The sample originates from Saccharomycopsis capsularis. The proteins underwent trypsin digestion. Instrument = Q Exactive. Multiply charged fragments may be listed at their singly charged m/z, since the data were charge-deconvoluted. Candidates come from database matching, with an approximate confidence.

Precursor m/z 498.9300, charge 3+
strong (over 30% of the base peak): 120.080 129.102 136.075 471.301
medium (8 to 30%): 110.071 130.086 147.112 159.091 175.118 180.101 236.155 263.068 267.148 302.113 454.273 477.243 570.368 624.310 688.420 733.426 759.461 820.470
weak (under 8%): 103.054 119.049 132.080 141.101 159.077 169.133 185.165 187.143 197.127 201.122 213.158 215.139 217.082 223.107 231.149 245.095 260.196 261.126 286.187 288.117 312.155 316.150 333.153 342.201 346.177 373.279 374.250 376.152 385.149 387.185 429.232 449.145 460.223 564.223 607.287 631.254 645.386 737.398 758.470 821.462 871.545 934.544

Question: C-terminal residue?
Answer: R, that is, arginine.

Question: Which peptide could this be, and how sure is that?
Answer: IM(ox)DWLSYVPAKR (0.99)

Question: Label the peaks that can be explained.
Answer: 136.075 is imm. Y | 159.091 is imm. W | 175.118 is y1 | 197.127 is b2-CH4SO | 201.122 is int. LS | 236.155 is y4++ | 261.126 is b2 | 263.068 is int. M(ox)D | 286.187 is y2-NH3 | 302.113 is int. DW | 312.155 is b3-CH4SO | 374.250 is y3 | 376.152 is b3 | 449.145 is int. M(ox)DW | 454.273 is y4-NH3 | 471.301 is y4 | 570.368 is y5 | 733.426 is y6 | 820.470 is y7